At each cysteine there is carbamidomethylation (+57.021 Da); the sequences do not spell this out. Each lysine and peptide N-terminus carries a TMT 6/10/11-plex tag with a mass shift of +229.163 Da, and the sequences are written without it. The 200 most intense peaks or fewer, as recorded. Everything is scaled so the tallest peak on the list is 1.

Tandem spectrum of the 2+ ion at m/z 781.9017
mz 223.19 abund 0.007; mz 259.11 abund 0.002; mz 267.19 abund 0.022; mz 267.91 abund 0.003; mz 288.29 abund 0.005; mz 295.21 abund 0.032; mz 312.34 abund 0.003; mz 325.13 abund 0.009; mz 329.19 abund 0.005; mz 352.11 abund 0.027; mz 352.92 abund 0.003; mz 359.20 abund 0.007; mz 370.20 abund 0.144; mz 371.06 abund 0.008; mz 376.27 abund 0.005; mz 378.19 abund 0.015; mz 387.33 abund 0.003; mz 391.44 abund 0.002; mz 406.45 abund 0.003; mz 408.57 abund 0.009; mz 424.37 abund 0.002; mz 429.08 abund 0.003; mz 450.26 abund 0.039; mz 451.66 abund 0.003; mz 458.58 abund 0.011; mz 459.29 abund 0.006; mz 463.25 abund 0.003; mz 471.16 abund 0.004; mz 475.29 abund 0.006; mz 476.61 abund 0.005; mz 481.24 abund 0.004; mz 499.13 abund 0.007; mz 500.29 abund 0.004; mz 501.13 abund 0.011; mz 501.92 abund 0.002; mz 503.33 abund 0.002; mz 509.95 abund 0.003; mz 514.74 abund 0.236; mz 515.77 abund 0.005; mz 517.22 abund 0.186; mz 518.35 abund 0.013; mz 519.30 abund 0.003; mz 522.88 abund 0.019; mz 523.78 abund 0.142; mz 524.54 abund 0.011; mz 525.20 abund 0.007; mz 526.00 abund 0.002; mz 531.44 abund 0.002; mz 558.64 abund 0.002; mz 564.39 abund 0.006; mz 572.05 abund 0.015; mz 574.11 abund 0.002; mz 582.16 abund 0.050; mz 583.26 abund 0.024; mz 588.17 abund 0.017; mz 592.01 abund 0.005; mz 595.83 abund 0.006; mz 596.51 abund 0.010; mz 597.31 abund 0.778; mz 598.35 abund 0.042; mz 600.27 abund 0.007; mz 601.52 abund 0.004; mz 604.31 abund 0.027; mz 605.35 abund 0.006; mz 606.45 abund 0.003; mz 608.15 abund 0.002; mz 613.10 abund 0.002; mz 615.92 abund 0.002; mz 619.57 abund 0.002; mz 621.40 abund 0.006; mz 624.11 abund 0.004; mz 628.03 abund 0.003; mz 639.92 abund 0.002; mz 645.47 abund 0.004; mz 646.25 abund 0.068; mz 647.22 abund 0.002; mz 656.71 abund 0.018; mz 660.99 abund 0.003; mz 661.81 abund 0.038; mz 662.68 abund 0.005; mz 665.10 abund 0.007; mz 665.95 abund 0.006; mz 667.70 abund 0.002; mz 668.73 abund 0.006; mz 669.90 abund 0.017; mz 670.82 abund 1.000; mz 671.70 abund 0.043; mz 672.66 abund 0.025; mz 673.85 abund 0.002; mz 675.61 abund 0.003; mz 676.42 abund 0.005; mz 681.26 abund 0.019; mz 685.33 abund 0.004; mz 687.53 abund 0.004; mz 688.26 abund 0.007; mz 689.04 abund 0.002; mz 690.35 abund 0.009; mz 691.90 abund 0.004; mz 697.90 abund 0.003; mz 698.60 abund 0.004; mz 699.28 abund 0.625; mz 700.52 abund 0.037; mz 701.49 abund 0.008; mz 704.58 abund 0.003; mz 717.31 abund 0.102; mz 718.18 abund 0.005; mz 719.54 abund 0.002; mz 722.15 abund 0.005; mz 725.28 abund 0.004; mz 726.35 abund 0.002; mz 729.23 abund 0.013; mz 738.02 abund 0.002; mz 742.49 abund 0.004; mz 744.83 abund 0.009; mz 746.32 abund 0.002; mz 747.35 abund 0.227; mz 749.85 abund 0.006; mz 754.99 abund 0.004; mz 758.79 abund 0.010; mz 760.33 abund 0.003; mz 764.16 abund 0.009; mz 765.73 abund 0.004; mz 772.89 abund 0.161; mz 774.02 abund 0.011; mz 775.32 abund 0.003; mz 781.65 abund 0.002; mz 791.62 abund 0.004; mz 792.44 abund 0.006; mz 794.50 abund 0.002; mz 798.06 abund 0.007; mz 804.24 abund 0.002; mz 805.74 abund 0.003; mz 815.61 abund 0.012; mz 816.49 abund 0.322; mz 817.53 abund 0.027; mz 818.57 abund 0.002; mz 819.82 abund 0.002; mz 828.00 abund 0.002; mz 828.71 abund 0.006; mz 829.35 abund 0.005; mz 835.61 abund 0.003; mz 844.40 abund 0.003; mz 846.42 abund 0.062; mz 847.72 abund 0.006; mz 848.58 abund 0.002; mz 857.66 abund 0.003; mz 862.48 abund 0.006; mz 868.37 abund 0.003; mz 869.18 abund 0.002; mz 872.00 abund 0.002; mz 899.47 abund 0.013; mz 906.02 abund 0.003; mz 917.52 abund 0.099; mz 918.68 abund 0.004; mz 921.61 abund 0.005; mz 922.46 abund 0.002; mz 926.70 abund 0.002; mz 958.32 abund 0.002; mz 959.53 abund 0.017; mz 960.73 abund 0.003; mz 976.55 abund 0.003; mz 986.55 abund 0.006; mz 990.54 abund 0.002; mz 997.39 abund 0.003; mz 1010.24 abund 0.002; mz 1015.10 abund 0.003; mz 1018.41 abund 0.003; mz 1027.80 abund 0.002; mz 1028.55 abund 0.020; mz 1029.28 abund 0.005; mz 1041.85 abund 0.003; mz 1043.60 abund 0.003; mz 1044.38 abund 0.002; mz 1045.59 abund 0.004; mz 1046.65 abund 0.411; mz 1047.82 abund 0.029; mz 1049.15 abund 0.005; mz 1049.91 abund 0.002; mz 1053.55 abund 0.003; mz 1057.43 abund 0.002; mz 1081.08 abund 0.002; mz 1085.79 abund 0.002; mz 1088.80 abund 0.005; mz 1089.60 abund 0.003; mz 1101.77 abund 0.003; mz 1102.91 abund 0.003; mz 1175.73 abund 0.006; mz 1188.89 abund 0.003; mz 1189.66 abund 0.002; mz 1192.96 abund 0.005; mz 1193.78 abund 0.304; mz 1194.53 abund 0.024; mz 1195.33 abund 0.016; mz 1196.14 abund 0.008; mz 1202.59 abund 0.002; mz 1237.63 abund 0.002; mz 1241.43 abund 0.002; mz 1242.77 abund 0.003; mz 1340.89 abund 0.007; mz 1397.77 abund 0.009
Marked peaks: 370.20 y3 +FGF, 517.22 y4 +F, 646.25 y5 +E, 747.35 y6 +T, 846.42 y7 +V, 604.31 b4, 717.31 b5 +I, 816.49 b6 +V, 917.52 b7 +T, 1046.65 b8 +E, 1193.78 b9 +F, 352.11 y3-H2O, 699.28 b5-H2O, 772.89 precursor-H2O(2+), 352.92 y3-H2O M+1, 371.06 y3 M+1, 518.35 y4 M+1, 605.35 b4 M+1, 647.22 y5 M+1, 718.18 b5 M+1, 817.53 b6 M+1, 918.68 b7 M+1, 1047.82 b8 M+1
Proposed peptides:
1. GSTEIVTEFFGF	0.99
Molecular formula: C71[13C]4H108N13[15N]O22 | Calculated monoisotopic mass: 1561.7867 Da | Mass error: +1.4 ppm | Matched intensity: 46% | Bond coverage: 6 of 11 | Source protein: Mitotic spindle checkpoint protein MAD2 (PAPYR_2663, A0ABQ8UNT7) | Residues: 15-26 | Neutral mass: 1561.789 Da | Termini: one end was not made by the enzyme

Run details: The material is from Paratrimastix pyriformis. The proteins underwent trypsin digestion. Spectra were acquired by CID fragmentation; the instrument was Orbitrap Fusion. Fragment tolerance: 0.5 m/z.